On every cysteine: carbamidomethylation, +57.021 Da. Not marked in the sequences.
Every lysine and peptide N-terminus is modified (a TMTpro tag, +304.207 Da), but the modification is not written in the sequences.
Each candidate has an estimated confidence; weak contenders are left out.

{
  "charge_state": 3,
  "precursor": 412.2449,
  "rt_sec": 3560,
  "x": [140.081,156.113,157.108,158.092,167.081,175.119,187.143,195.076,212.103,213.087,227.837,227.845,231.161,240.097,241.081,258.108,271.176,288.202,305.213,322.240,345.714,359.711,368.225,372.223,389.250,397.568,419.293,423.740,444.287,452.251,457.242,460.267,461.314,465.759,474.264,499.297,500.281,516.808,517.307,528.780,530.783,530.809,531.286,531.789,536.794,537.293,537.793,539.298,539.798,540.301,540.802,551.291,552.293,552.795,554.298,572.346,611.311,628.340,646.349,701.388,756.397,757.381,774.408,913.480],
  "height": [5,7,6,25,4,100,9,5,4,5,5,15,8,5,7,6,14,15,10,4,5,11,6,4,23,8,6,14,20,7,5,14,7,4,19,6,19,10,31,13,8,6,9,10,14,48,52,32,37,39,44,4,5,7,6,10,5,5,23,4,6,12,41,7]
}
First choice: RQEQTLR - very high, 99%
Molecular formula: C45[13C]7H92N16[15N]2O16
Calculated monoisotopic mass: 1233.7114 Da
Share of listed intensity explained: 46%
Backbone bonds with an ion: 6 of 6
Peak assignments: 157.108 y1-H2O; 158.092 y1-NH3; 175.119 y1; 231.161 b1^2+; 240.097 internal QE-H2O; 258.108 internal QE; 271.176 y2-NH3; 288.202 y2; 305.213 cleaved tag; 359.711 b3^2+; 372.223 y3-NH3; 389.250 y3; 423.740 b4^2+; 461.314 b1; 474.264 b5^2+; 499.297 y4-H2O; 500.281 y4-NH3; 517.307 y4; 530.809 b6^2+; 572.346 b2-NH3; 628.340 y5-H2O; 646.349 y5; 701.388 b3-NH3; 756.397 y6-H2O; 757.381 y6-NH3; 774.408 y6

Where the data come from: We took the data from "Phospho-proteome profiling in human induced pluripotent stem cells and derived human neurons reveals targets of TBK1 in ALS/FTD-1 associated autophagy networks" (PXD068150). Taxon: Homo sapiens. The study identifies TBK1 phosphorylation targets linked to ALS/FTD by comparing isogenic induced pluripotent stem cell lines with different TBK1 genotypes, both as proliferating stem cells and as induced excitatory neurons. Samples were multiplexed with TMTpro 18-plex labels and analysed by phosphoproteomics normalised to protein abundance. Sample conditions: method: TMTpro 18-plex, Orbitrap HCD MS2. Proteolysis: trypsin. Frag. method: HCD.